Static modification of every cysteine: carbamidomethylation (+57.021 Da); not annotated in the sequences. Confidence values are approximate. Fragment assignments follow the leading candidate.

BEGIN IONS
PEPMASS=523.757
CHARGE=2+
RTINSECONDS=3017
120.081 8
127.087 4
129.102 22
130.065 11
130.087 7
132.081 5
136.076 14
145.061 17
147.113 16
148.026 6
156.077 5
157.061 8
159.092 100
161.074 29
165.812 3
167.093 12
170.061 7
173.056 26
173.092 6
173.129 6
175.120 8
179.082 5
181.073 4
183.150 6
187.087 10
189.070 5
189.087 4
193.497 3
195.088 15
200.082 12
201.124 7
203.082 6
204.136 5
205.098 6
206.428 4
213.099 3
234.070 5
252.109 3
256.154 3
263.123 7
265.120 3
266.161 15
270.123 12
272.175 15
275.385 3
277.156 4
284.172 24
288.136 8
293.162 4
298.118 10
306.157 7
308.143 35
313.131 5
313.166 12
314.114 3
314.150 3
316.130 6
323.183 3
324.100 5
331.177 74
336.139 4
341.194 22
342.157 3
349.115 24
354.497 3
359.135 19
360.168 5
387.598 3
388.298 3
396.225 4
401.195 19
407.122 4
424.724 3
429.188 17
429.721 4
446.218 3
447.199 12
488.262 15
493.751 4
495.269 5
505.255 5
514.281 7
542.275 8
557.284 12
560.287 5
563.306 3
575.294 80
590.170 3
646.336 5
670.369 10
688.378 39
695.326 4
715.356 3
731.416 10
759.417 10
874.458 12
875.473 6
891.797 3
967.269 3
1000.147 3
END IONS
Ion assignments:
147.113 y1 +K
284.172 y2 +H
341.194 y3 +G
488.262 y4 +F
575.294 y5 +S
688.378 y6 +I
874.458 y7 +W
173.056 b1 +(+43.01)-E
359.135 b2 +W
129.102 y1-H2O
130.087 y1-NH3
266.161 y2-H2O
323.183 y3-H2O
557.284 y5-H2O
670.369 y6-H2O
145.061 a1
342.157 int FGH
429.188 int SFGH
120.081 immonium F
159.092 immonium W
Match: (+43.01)-EWISFGHK 0.85 or (+43.01)-EWLSFGHK 0.15
These differ only by I and L, which have the same mass.
Modifications: carbamylation on the N-terminus; Elemental formula: C49H67N13O13; Theoretical neutral mass: 1045.4981 Da; Bonds covered: 7 of 7; Stretches of unproven order: none

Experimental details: Sample source (organism): Homo sapiens. Experimental condition: clinical group: histologically normal; time: adult; material: monocytes; extract: basic reversed-phase peptide fractionation; method: basic reversed-phase fractionation, LTQ Orbitrap Elite; fraction: 27. Peptides were produced with trypsin as the protease. Tandem mass spectra were obtained by HCD.